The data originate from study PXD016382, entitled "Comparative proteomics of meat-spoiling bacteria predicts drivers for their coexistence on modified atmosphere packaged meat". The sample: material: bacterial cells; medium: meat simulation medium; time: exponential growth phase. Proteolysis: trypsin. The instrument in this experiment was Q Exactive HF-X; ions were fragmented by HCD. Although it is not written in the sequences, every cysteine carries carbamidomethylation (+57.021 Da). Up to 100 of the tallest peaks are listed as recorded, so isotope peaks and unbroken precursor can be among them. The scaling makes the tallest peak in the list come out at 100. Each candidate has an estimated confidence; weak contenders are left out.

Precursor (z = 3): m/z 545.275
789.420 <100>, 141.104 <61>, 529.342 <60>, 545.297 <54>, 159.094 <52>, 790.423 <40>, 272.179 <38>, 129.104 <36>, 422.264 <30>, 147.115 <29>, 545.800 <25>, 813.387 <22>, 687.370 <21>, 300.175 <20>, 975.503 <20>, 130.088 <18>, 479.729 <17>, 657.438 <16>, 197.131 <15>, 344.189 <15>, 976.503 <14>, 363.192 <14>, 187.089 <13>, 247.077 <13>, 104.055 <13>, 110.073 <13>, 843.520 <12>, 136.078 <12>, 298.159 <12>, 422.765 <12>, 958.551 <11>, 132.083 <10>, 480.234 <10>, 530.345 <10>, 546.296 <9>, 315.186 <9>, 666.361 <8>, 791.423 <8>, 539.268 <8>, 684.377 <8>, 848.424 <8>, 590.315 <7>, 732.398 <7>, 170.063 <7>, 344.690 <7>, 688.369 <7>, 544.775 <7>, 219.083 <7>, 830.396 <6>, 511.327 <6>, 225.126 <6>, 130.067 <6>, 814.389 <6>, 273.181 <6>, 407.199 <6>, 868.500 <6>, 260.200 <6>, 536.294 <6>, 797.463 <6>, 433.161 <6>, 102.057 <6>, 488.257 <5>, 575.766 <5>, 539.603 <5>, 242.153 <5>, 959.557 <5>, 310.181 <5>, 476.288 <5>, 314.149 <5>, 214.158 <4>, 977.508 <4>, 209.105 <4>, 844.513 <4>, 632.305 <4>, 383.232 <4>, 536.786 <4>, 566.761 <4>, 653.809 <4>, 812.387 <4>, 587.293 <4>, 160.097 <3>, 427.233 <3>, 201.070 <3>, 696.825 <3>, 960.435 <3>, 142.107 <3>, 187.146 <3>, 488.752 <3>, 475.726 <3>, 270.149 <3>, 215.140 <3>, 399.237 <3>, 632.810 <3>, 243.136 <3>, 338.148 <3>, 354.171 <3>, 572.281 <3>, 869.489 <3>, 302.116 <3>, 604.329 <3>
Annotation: y_1 +K = 147.115, y_2 +Y = 310.181, y_5 +GGY = 587.293, y_7 +PE = 813.387, y_7++ = 407.199, y_8++ +H = 475.726, y_10++ +EA = 575.766, y_11++ +L = 632.305, y_12++ +E = 696.825, b_2 +QL = 242.153, b_6 = 684.377, y_1-H2O = 129.104, y_1-NH3 = 130.088, y_10-H2O++ = 566.761, b_2-NH3 = 225.126, b_3-NH3 = 354.171, b_6-H2O = 666.361, b_11-H2O++ = 572.281, b_12-H2O++ = 653.809, a_2 = 214.158, precursor-H2O+++ = 539.268, immonium E = 102.057, immonium H = 110.073, immonium Y = 136.078, precursor-H2O+++ 13C = 539.603, y_11++ 13C = 632.810, y_7 13C = 814.389
Proposed peptide: QLELEAHPEGGYYK (very high)
Explained intensity: 20%
Cleavages seen: 8 of 13
Organism: Carnobacterium maltaromaticum
Neutral mass: 1632.803 Da
Looks chimeric with: IWGGAQISEK, charge 2, m/z 544.80; its peaks: b_2 = 300.175, y_3 = 363.192, y_7 = 732.398, y_8 = 789.420, y_9 = 975.503